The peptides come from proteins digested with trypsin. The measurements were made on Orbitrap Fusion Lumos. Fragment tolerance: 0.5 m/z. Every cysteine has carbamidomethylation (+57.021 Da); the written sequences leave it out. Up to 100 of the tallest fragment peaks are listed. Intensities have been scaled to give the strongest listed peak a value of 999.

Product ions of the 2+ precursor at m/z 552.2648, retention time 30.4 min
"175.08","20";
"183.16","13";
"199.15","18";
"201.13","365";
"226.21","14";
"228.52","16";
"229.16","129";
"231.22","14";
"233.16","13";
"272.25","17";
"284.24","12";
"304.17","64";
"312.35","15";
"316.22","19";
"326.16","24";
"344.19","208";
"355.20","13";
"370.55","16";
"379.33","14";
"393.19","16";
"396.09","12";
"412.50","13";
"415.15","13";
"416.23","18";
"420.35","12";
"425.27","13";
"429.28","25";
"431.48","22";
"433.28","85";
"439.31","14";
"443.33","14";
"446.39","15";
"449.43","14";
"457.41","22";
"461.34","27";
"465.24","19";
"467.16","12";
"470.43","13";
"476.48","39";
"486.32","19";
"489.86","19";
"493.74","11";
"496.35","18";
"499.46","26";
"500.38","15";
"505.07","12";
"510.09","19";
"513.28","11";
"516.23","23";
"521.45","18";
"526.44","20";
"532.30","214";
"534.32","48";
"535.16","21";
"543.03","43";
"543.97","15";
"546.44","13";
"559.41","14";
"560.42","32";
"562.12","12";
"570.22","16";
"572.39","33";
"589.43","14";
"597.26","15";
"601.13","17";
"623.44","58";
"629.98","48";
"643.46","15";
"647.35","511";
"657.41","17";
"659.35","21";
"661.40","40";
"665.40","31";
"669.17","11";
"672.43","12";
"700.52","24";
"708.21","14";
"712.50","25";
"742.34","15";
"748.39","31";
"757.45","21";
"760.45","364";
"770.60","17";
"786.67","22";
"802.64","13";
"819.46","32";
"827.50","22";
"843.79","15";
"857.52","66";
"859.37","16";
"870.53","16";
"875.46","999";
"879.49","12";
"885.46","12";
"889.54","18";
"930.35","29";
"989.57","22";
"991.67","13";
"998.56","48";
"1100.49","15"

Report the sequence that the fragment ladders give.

The precursor m/z of 552.2648 at charge 2+ translates to a neutral mass of 1102.515 Da.

Beginning at water plus a proton (19.018), read the y ions from the C-terminus:
y1 175.08: +156.06 = R
y2 304.17: +129.09 = E
y3 433.28: +129.11 = E
y4 532.30: +99.02 = V
y5 647.35: +115.05 = D
y6 760.45: +113.10 = L/I
y7 875.46: +115.01 = D
Mass difference, last y ion to MH+: 228.06 = a gap (could be D + L/I, or E + V, or M + P, or N + N, in either order)

From a start of one proton (1.007), the b ions read from the N-terminal end:
b2 229.16: +228.15 = a gap (could be D + L/I, or E + V, or M + P, or N + N, in either order)
b3 344.19: +115.03 = D
b4 457.41: +113.22 = L/I
b5 572.39: +114.98 = D

From these steps alone: (228.15 Da)DLDVEER. L = Leu or Ile.

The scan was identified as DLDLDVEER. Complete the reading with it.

228.15: DL, 228.111 by calculation
Peptide mass: 1102.514 Da (calculated).

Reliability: 99%
Peak assignments: y1 175.08, y2 304.17, y3 433.28, y4 532.30, y5 647.35, y6 760.45, y7 875.46, b2 229.16, b3 344.19, b4 457.41, b5 572.39, y7-H2O 857.52, b3-H2O 326.16, a2 201.13